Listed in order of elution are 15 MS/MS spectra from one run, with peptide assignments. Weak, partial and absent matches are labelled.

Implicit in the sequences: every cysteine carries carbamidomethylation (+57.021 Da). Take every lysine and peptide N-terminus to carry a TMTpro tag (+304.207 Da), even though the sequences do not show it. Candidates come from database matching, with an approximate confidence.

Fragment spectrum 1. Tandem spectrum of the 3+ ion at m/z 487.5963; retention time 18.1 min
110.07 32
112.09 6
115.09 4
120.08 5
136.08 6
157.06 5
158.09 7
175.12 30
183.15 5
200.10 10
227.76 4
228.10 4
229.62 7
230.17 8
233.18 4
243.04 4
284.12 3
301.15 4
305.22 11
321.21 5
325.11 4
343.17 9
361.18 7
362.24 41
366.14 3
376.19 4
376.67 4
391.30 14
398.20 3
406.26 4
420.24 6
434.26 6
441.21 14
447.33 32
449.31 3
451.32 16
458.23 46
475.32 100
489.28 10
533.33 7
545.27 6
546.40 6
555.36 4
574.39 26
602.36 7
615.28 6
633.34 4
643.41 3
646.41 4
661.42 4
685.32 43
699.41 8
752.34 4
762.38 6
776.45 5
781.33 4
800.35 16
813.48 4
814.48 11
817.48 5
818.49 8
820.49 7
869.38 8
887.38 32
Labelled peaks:
175.12: y1
361.18: y3
458.23: y4
229.62: y4 2+
545.27: y5
685.32: y7
343.17: y7 2+
800.35: y8
887.38: y9
362.24: b1
475.32: b2
574.39: b3
661.42: b4
776.45: b5
158.09: y1-NH3
441.21: y4-NH3
869.38: y9-H2O
643.41: b4-H2O
447.33: a2
546.40: a3
228.10: int(GT[Dehydrated]S)
284.12: int(PGE)
112.09: immonium R-NH3
305.22: whole tag
Best match: GLVSDGT[Dehydrated]SPGER, 85% / anything else, 15%

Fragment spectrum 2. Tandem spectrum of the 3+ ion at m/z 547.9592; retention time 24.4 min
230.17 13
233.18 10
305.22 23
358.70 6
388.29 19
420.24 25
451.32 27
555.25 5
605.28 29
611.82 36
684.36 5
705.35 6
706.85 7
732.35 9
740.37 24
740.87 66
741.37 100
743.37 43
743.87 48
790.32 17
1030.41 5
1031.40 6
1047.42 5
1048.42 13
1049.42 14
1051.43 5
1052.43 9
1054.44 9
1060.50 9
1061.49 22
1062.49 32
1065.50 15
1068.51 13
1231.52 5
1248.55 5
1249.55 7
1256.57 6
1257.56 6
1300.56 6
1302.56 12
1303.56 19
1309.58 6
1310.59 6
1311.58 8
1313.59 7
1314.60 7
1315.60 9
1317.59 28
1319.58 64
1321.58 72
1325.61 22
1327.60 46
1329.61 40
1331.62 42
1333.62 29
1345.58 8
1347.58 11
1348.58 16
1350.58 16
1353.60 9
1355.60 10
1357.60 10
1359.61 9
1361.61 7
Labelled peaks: nothing assigned
Best match: none found

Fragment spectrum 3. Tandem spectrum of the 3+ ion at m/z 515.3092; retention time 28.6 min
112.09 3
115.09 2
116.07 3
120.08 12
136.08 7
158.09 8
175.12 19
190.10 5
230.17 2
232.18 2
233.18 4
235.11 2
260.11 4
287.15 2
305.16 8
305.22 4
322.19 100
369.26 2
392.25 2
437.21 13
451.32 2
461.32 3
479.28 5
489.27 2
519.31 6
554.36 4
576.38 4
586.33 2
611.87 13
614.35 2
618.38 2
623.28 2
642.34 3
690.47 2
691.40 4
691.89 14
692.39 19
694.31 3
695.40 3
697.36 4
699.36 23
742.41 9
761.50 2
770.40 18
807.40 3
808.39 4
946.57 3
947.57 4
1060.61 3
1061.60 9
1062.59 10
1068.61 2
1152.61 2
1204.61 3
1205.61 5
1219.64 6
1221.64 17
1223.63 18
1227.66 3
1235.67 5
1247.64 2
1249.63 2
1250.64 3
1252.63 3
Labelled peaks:
175.12: y1
623.28: y5
694.31: y6
807.40: y7
369.26: b1 2+
461.32: b3 2+
158.09: y1-NH3
611.87: b6-H2O 2+
112.09: immonium R-NH3
305.22: whole tag
Best match: KLAEPAER plus a sodium ion in place of a proton (+21.982 Da), site not determined, 40% / anything else, 60%

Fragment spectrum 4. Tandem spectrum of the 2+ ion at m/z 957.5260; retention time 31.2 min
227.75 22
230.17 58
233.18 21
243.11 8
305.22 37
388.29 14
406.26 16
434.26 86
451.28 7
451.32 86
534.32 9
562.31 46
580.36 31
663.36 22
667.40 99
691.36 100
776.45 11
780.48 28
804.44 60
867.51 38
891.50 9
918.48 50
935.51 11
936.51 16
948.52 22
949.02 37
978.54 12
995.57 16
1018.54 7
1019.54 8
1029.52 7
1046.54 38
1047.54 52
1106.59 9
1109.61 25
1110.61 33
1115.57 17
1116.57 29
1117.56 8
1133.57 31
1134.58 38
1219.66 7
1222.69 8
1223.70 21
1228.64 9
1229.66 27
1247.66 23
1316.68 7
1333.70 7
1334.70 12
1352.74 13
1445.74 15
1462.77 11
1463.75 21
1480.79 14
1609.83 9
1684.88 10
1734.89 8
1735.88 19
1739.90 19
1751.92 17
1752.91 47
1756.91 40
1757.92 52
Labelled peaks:
451.32: y1
580.36: y2
667.40: y3
780.48: y4
867.51: y5
995.57: y6
1109.61: y7
1222.69: y8
434.26: b1
562.31: b2
691.36: b3
804.44: b4
918.48: b5
1046.54: b6
1133.57: b7
1333.70: b9
978.54: y6-NH3
1462.77: y10-NH3
1029.52: b6-NH3
1115.57: b7-H2O
1228.64: b8-H2O
406.26: a1
534.32: a2
663.36: a3
776.45: a4
948.52: p-NH3 2+
243.11: int(NQ)
305.22: whole tag
949.02: p-NH3 2+ isotope
1047.54: b6 isotope
1110.61: y7 isotope
1116.57: b7-H2O isotope
1134.58: b7 isotope
1229.66: b8-H2O isotope
1334.70: b9 isotope
Best match: EQELNQSISEK via the M+1 peak, 99%

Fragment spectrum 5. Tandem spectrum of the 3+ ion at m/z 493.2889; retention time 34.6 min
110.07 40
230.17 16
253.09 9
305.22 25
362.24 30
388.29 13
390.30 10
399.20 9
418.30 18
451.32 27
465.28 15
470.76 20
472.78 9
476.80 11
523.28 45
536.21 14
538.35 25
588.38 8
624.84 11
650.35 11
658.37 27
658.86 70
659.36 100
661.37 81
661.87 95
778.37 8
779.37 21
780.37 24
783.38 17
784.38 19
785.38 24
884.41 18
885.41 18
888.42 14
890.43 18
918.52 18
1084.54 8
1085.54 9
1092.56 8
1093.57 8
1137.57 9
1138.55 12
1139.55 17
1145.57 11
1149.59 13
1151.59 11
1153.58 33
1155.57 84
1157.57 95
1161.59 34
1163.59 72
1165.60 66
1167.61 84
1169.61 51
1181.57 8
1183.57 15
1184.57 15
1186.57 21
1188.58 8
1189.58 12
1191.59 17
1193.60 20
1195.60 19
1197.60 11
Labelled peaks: nothing assigned
Best match: unknown

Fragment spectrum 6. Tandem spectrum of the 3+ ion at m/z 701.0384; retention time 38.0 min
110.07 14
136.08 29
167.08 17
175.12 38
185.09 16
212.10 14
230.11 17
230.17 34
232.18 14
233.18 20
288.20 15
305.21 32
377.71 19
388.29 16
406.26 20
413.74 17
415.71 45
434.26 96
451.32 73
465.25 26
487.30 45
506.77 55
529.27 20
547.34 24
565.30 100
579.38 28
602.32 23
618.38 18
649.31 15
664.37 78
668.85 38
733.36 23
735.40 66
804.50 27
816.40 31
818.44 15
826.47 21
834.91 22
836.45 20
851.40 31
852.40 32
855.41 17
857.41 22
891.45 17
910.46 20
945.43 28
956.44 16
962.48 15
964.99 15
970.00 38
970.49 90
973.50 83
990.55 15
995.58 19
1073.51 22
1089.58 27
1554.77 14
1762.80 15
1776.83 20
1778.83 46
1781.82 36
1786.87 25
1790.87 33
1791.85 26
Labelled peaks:
451.32: y1
579.38: y2
804.50: y4
506.77: y6 2+
1554.77: y12
434.26: b1
547.34: b2
618.38: b3
1089.58: b8
406.26: a1
305.21: whole tag
Best match: ELAGGLEDGEPQQK with a sodium ion in place of a proton (+21.982 Da) (unlocalised), 90%

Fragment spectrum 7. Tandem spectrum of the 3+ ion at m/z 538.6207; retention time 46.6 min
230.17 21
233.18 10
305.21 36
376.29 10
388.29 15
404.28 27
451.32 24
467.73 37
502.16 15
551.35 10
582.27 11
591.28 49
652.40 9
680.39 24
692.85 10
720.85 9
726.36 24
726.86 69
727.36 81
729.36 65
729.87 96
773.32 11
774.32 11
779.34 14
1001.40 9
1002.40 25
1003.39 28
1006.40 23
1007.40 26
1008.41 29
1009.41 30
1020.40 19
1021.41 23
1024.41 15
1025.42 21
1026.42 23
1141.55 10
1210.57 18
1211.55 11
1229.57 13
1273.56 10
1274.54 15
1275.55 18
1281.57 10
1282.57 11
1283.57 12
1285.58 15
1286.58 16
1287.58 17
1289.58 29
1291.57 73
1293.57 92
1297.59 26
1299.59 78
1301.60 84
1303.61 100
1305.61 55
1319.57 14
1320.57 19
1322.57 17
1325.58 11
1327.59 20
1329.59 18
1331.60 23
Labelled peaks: nothing assigned
Best match: unidentified

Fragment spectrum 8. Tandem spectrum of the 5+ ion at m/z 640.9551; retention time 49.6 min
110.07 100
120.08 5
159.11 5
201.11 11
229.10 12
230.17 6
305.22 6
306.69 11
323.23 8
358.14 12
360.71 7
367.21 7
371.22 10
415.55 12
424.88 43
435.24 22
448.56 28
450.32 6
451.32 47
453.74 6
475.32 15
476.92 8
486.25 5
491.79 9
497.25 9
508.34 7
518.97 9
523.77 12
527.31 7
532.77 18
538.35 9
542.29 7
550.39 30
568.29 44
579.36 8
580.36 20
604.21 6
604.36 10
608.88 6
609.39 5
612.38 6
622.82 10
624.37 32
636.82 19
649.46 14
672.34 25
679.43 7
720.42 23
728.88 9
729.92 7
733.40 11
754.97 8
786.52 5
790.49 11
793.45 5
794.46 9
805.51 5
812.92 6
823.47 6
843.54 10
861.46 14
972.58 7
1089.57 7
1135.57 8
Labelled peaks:
451.32: y1
550.39: y2
649.46: y3
786.52: y4
843.54: y5
972.58: y6
729.92: y11 2+
453.74: b5 2+
497.25: b6 2+
532.77: b7 2+
1135.57: b8
568.29: b8 2+
636.82: b9 2+
424.88: b9 3+
672.34: b10 2+
448.56: b10 3+
728.88: b11 2+
486.25: b11 3+
523.77: b7-H2O 2+
812.92: b13-H2O 2+
110.07: immonium H
120.08: immonium F
305.22: whole tag
Best match: FSTHESAAHAIVSVNGTTIEGHVVK via the M+1 peak, 95%

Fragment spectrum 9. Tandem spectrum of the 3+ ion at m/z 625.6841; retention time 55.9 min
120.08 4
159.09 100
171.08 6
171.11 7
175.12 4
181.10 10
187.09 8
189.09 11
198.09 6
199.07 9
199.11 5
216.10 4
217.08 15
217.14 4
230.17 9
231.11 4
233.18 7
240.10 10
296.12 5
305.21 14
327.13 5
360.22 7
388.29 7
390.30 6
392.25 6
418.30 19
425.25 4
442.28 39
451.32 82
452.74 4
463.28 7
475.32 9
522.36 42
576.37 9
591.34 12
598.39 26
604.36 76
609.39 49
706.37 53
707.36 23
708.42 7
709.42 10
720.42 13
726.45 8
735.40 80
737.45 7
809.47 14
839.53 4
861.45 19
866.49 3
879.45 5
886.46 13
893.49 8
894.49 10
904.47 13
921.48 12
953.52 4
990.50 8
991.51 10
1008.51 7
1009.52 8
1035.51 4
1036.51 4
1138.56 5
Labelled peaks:
451.32: y1
598.39: y2
726.45: y3
839.53: y4
392.25: b1
463.28: b2
591.34: b3
706.37: b4
904.47: b6
1035.51: b7
709.42: y3-NH3
886.46: b6-H2O
120.08: immonium F
305.21: whole tag
1036.51: b7 isotope
Best match: SAQDPTMLQFK via the M+1 peak, 99%

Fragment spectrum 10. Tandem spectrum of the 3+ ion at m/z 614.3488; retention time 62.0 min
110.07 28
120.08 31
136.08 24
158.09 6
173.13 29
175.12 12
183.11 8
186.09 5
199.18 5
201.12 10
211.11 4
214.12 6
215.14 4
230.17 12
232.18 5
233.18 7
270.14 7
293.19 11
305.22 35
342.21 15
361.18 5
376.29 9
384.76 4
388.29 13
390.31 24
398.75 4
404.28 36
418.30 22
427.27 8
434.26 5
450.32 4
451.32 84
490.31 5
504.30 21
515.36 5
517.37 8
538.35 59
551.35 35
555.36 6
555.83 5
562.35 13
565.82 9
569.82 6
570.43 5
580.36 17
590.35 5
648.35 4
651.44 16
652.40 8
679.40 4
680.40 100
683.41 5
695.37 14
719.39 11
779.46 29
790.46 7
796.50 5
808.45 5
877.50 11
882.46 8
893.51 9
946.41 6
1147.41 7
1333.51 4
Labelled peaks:
451.32: y1
580.36: y2
790.46: y4
877.50: y5
719.39: y10 2+
404.28: b1
551.35: b2
680.40: b3
779.46: b4
893.51: b5
562.35: y2-H2O
376.29: a1
652.40: a3
158.09: int(NA-CO)
183.11: int(N[Ammonia-loss]L-CO)
186.09: int(NA)
211.11: int(N[Ammonia-loss]L)
214.12: int(VN)
120.08: immonium F
305.22: whole tag
Best match: VFEVNASN[Ammonia-loss]LEK, 70% / anything else, 30%

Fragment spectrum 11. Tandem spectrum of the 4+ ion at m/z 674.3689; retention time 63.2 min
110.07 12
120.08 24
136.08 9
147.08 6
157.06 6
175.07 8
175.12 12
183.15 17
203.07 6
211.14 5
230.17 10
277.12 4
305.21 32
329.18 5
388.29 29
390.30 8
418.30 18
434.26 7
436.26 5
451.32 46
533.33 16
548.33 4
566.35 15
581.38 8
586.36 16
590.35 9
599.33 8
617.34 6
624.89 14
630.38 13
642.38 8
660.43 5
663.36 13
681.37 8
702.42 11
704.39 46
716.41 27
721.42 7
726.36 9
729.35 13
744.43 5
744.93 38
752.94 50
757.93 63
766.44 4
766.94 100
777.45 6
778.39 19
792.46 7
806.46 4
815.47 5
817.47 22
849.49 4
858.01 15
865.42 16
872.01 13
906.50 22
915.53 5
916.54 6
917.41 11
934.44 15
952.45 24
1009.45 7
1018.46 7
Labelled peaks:
451.32: y1
566.35: y2
681.37: y3
778.39: y4
865.42: y5
952.45: y6
418.30: b1
533.33: b2
590.35: b3
704.39: b4
817.47: b5
916.54: b6
586.36: b8 2+
716.41: b10 2+
766.94: b11 2+
815.47: b12 2+
872.01: b13 2+
915.53: b14 2+
548.33: y2-H2O
663.36: y3-H2O
934.44: y6-H2O
757.93: b11-H2O 2+
806.46: b12-H2O 2+
390.30: a1
147.08: int(SS-CO)
157.06: int(SS-H2O)
175.07: int(SS)
183.15: int(PI-CO)
211.14: int(PI)
136.08: immonium Y
305.21: whole tag
Best match: IDGNLVVRPYTPISSD[Dehydrated]DDK, 45% / IDGNLVVRPYTPISSDD[Dehydrated]DK, 35% / IDGNLVVRPYTPISS[Dehydrated]DDDK, 10% / anything else, 10%
The doubt is over which residue is modified.

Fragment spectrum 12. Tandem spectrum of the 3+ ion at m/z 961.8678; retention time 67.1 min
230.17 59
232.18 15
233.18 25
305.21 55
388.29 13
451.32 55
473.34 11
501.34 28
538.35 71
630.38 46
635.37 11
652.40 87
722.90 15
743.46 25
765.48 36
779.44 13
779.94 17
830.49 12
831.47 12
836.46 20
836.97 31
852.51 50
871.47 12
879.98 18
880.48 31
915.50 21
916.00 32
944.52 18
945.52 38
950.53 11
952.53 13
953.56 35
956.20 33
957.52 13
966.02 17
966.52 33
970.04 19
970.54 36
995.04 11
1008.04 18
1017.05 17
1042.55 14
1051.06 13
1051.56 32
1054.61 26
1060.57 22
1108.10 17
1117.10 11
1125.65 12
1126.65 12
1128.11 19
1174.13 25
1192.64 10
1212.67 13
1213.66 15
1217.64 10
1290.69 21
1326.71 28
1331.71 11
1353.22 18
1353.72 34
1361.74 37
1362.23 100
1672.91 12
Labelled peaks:
451.32: y1
538.35: y2
652.40: y3
765.48: y4
852.51: y5
953.56: y6
1054.61: y7
1125.65: y8
1212.67: y9
1326.71: y10
970.04: y15 2+
501.34: b2
630.38: b3
743.46: b4
830.49: b5
945.52: b6
1331.71: b9
722.90: b10 2+
779.44: b11 2+
836.46: b12 2+
879.98: b13 2+
915.50: b14 2+
966.02: b15 2+
635.37: y3-NH3
871.47: b13-NH3 2+
1008.04: b16-NH3 2+
1051.06: b17-H2O 2+
1051.56: b17-NH3 2+
1108.10: b18-NH3 2+
473.34: a2
956.20: p-NH3 3+
305.21: whole tag
779.94: b11 2+ isotope
836.97: b12 2+ isotope
880.48: b13 2+ isotope
916.00: b14 2+ isotope
966.52: b15 2+ isotope
970.54: y15 2+ isotope
1126.65: y8 isotope
Best match: PVELSDRETLLNSATTSLNSK, 99%

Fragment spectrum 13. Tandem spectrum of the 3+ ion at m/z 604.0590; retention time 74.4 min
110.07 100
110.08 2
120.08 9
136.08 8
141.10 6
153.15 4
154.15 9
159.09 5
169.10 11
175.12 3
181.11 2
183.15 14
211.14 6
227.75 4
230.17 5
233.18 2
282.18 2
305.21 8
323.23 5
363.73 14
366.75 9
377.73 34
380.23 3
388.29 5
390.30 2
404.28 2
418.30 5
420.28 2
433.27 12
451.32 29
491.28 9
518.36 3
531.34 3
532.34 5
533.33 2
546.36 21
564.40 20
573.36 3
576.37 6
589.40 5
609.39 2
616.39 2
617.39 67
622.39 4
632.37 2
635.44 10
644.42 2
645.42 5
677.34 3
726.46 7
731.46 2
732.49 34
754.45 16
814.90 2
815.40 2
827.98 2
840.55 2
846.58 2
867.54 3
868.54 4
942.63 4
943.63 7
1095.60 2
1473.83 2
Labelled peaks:
451.32: y1
564.40: y2
635.44: y3
732.49: y4
366.75: y4 2+
942.63: y6
433.27: b1
546.36: b2
617.39: b3
754.45: b4
377.73: b4 2+
867.54: b5
518.36: a2
589.40: a3
726.46: a4
141.10: int(PA-CO)
169.10: int(PA)
183.15: int(LP-CO)
211.14: int(LP)
282.18: int(LPA)
110.07: immonium H
305.21: whole tag
868.54: b5 isotope
943.63: y6 isotope
Best match: QLAHLPLPALK via the M+1 peak, 99%

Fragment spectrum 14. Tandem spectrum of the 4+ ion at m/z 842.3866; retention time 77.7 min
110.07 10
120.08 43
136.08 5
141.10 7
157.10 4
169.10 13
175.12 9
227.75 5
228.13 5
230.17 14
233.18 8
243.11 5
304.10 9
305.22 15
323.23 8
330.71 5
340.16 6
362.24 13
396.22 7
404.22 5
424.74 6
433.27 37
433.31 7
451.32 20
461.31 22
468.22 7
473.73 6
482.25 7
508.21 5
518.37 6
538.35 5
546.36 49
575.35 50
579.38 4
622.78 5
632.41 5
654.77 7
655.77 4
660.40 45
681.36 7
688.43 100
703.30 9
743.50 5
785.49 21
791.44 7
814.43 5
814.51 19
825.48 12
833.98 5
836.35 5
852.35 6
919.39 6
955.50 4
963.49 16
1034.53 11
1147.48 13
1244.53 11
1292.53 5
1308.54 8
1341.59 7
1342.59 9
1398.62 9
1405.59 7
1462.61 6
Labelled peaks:
175.12: y1
852.35: y7
1308.54: y11
654.77: y11 2+
1405.59: y12
703.30: y12 2+
1462.61: y13
362.24: b1
433.27: b2
546.36: b3
660.40: b4
791.44: b5
963.49: b7
1034.53: b8
919.39: y8-CH4SO
1147.48: y10-CH4SO
1244.53: y11-CH4SO
622.78: y11-CH4SO 2+
1341.59: y12-CH4SO
1398.62: y13-CH4SO
518.37: a3
632.41: a4
243.11: int(AGN)
304.10: int(MGD)
340.16: int(PAGN)
468.22: int(PAGNQ)
120.08: immonium F
305.22: whole tag
1342.59: y12-CH4SO isotope
Best match: GAINMGDAFSPAPAGNQGPPPMMGMNM[Oxidation]NNR via the M+1 peak, 35% / GAINMGDAFSPAPAGNQGPPPMMGM[Oxidation]NMNNR via the M+1 peak, 25% / GAINMGDAFSPAPAGNQGPPPM[Oxidation]MGMNMNNR via the M+1 peak, 15% / GAINMGDAFSPAPAGNQGPPPMM[Oxidation]GMNMNNR via the M+1 peak, 15% / anything else, 10%
The doubt is over which residue is modified.

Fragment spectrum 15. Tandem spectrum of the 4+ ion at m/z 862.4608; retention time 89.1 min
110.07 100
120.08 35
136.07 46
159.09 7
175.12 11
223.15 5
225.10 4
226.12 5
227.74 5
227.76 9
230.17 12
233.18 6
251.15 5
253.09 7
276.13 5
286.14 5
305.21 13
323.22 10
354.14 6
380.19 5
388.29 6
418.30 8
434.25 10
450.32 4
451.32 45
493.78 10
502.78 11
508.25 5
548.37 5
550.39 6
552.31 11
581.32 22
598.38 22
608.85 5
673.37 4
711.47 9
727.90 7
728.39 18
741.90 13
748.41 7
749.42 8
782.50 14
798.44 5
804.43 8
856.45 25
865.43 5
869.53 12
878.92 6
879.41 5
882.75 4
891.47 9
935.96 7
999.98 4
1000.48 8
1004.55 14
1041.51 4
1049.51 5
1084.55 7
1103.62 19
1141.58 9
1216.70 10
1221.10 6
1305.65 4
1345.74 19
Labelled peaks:
451.32: y1
598.38: y2
711.47: y3
782.50: y4
869.53: y5
434.25: b1
581.32: b2
728.39: b3
856.45: b4
1084.55: b6
1141.58: b7
878.92: b12 2+
999.98: b14 2+
1049.51: b15 2+
1103.62: y7-H2O
552.31: y7-H2O 2+
223.15: int(HI-CO)
225.10: int(HS)
251.15: int(HI)
253.09: int(DH)
276.13: int(FQ)
286.14: int(IDG)
354.14: int(TDH)
380.19: int(HIE)
110.07: immonium H
120.08: immonium F
136.07: immonium Y
305.21: whole tag
1000.48: b14 2+ isotope
Best match: EFFQIDGYVTDHIEVVQDHSALFK via the M+1 peak, 90%

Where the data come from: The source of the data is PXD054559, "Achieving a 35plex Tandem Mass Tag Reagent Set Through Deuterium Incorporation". Sample from Homo sapiens. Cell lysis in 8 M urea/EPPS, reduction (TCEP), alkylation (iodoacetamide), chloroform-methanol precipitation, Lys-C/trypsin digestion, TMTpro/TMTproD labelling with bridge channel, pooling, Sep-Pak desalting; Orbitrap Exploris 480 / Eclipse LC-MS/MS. The sample: material: cells. Proteins were digested with trypsin. Precursors were fragmented using HCD.